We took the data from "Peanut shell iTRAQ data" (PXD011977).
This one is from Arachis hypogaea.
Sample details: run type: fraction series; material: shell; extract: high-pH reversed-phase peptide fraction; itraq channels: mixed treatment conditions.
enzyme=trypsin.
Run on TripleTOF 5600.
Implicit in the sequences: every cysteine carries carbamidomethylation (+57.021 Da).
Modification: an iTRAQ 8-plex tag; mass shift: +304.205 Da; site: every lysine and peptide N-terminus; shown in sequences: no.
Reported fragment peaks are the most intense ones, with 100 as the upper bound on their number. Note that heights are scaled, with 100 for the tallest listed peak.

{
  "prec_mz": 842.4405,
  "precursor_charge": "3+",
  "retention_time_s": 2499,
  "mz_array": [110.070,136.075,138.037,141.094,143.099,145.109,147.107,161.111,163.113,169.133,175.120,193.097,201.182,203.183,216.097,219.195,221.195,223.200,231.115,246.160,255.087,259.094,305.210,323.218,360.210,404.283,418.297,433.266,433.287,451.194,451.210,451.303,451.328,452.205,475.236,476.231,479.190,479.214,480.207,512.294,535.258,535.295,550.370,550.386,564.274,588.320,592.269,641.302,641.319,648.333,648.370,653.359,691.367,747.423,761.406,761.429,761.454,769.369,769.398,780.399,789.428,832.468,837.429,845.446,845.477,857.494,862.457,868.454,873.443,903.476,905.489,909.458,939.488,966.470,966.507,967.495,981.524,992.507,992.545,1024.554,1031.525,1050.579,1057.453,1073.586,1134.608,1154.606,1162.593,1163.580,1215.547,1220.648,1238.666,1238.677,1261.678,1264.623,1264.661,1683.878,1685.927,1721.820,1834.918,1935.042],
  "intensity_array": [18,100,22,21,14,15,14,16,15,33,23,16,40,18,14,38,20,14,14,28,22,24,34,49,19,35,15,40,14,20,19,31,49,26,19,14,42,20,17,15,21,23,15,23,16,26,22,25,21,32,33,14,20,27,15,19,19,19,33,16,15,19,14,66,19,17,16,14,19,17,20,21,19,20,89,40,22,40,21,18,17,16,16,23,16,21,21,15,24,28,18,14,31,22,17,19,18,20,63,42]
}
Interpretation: VMGDTTGPVVGSQFGSLLDNAR, very strong, 99%
PTMs: only the fixed ones
Calculated monoisotopic mass: 2524.2898 Da
Precursor mass error: +3.9 ppm
Backbone bonds with an ion: 11 of 21
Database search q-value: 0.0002
From protein: Clp R domain-containing protein (Ahy_A10g048330, A0A445B4V8)
Protein's organism: Arachis hypogaea
Order taken from the database: M2-G3, D4-T6, P8-V9, G11-Q13, G15-L17, L18-N20
Peak identities:
175.120  y1
246.160  y2
305.210  intact tag
404.283  b1
588.320  y5
780.399  y15²⁺
845.446  y8
909.458  b6
966.470  b7
967.495  y19²⁺
992.507  y9
1134.608  a9
1162.593  b9
1261.678  b10
1264.623  y12